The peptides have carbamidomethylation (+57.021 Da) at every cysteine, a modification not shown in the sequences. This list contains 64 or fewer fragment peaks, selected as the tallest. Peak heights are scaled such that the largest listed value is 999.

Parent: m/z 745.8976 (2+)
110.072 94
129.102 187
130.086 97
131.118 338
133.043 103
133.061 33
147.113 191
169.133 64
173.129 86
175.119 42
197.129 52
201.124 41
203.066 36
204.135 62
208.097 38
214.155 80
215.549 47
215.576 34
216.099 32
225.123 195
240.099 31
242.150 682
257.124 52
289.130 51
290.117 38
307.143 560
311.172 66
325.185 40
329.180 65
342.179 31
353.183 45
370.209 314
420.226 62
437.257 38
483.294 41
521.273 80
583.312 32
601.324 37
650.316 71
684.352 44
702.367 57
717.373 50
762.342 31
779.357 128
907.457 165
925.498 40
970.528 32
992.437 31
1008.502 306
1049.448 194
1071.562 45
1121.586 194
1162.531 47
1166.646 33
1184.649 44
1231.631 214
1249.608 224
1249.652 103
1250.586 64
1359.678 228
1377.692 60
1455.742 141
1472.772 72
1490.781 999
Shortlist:
* LQQLTKEETICK (99%)
Modifications: only the fixed ones; Cleavages seen: 11 of 11; Protein match: Ankyrin repeat, SAM and basic leucine zipper domain-containing protein 1 (Asz1, Q8VD46); Residues the ladder does not order: none
Assignments: y1 147.113 | y2 307.143 | y3 420.226 | y4 521.273 | y5 650.316 | y6 779.357 | y7 907.457 | y8 1008.502 | y9 1121.586 | y10 1249.652 | y11 1377.692 | b2 242.150 | b3 370.209 | b4 483.294 | b8 970.528 | b9 1071.562 | b10 1184.649 | y1-H2O 129.102 | y1-NH3 130.086 | y2-H2O 289.130 | y2-NH3 290.117 | y6-NH3 762.342 | y10-H2O 1231.631 | y11-H2O 1359.678 | b2-NH3 225.123 | b3-NH3 353.183 | b10-H2O 1166.646 | a2 214.155 | prec 1490.781 | internal QQ 257.124 | immonium C(cam) 133.043

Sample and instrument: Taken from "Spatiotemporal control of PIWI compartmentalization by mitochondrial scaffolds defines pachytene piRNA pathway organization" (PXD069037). Derived from Mus musculus. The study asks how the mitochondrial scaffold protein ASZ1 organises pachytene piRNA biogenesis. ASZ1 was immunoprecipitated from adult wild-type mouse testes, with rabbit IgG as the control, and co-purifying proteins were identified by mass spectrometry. enzyme=trypsin. The mass spectrometer used for acquisition was Q Exactive. The peak lists were processed by MaxQuant, which moves fragments of known charge to their 1+ m/z.